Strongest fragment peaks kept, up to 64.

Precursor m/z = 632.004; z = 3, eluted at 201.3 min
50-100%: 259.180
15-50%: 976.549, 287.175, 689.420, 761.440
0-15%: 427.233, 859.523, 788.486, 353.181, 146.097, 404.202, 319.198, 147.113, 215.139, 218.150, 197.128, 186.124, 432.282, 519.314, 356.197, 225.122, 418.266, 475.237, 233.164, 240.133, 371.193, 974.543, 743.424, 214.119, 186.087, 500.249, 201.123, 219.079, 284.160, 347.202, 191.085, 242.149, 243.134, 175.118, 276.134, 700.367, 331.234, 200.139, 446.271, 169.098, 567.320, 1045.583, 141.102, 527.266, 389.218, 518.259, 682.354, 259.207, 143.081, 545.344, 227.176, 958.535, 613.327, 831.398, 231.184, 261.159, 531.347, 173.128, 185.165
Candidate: ELQFLSMANVELTSLAK - very high, 99%
Elemental formula: C84H140N20O27S | Monoisotopic mass: 1892.9918 Da | Explained intensity: 22% | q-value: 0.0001 | Protein: Acidic leucine-rich nuclear phosphoprotein 32 family member (ANP32E, H0Z287) | Location: 43-59 | Protein's organism: Taeniopygia guttata | Neutral mass: 1892.990 Da | Residues whose order the peaks leave open: E1-L2, L5-M7, N9-V10, E11-L12
Fragment matches: y1 = 147.113, y2-H2O = 200.139, y2-NH3 = 201.123, a2 = 215.139, y2 = 218.150, b2-H2O = 225.122, b2 = 243.134, y3 = 331.234, b3-H2O = 353.181, b3 = 371.193, int LQF = 389.218, y4 = 418.266, b4-H2O = 500.249, b4 = 518.259, y5 = 519.314, b6-H2O = 700.367, y7-H2O = 743.424, y7 = 761.440, y9 = 974.543, y10 = 1045.583

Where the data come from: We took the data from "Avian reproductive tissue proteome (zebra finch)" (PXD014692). The sample originates from Taeniopygia guttata. Experimental condition: run type: fraction series; extract: RIPA buffer protein extract, SDS-PAGE in-gel tryptic digest. Digest: trypsin. The measurements used Q Exactive as the mass spectrometer and HCD for fragmentation.